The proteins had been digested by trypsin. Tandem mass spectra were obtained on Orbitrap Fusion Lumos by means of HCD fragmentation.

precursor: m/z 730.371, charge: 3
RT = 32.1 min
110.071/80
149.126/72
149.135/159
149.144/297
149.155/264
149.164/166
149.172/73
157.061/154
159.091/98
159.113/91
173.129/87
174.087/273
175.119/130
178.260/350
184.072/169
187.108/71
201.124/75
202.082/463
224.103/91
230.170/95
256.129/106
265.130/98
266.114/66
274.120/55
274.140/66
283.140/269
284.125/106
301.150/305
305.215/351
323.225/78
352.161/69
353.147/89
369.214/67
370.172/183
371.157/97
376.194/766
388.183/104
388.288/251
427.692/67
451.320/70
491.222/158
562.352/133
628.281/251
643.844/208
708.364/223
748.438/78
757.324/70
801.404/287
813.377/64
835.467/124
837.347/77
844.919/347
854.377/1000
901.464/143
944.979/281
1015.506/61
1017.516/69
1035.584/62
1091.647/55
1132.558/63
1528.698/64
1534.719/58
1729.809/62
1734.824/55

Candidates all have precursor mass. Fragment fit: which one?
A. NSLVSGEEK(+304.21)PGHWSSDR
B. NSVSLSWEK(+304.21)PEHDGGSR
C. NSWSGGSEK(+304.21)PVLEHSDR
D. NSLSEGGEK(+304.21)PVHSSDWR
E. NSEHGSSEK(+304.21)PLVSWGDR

B = NSVSLSWEK(+304.21)PEHDGGSR.

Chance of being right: 0.99
Ion assignments: 854.377 y8, 376.194 y4, 202.082 b2, 305.215 tag ion, 844.919 y12²⁺, 301.150 b3, 801.404 y11²⁺, 944.979 y14²⁺, 174.087 a2, 283.140 b3-H2O, 628.281 y6, 708.364 y10²⁺, 643.844 y9²⁺, 370.172 b4-H2O, 184.072 b2-H2O, 491.222 y5, 901.464 y13²⁺, 562.352 internal EK(+304.21), 175.119 y1, 835.467 internal SWEK(+304.21), 284.125 b3-NH3, 256.129 internal SVS-H2O, 388.183 b4, 159.091 imm. W, 371.157 b4-NH3, 159.113 internal SV-CO, 173.129 internal SL-CO, 110.071 imm. H, 748.438 internal WEK(+304.21), 837.347 y8-NH3, 201.124 internal SL, 187.108 internal SV, 757.324 y7, 427.692 y8²⁺, 274.140 internal SVS, 274.120 internal SW